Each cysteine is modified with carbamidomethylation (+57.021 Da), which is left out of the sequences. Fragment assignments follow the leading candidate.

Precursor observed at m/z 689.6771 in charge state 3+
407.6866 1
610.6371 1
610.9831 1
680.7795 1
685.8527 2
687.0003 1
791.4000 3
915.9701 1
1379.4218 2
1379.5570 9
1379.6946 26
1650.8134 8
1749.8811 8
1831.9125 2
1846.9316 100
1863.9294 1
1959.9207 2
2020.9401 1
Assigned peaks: none made
Ranked matches: no confident match
Neutral mass: 2066.009 Da

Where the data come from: The analysed material came from Mus musculus. Recorded for this sample: material: kidney. The protease here was trypsin. The mass spectrometer was timsTOF Pro. Fragment peaks have been charge-reduced to 1+ wherever their charge could be determined.